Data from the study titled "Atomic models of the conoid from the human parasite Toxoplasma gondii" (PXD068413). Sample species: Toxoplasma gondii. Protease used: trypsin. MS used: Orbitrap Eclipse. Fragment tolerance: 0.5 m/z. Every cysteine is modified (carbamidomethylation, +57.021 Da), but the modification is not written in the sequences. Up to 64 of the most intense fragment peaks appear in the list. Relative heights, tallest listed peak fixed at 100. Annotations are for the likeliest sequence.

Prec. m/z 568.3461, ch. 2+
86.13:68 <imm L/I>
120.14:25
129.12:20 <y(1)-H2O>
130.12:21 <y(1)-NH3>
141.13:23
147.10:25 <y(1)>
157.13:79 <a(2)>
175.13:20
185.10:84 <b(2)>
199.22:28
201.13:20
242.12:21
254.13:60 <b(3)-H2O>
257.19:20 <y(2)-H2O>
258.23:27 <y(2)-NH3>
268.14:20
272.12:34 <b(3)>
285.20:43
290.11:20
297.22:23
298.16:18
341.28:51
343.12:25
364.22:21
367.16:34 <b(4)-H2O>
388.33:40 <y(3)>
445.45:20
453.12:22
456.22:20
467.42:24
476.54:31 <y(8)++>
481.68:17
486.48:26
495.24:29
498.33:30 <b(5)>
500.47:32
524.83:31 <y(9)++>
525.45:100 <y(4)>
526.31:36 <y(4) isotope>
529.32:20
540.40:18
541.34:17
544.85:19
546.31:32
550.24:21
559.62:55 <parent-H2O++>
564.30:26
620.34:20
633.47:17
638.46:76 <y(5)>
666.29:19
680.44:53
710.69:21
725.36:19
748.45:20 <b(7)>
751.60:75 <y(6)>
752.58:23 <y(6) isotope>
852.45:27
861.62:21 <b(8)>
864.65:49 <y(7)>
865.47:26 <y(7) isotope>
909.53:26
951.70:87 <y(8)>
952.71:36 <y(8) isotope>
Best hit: SPSLLLHLQK
ID confidence: 99%
Also possible: none found
Mods: none
Chemical formula: C52H90N14O14
Precursor mass error: +1.4 ppm
Intensity explained: 57%
Bonds covered: 9 of 9
Source protein: Spindle assembly abnormal protein 6 N-terminal domain-containing protein (TGME49_301420, A0A125YIU0)
Order taken from the database: none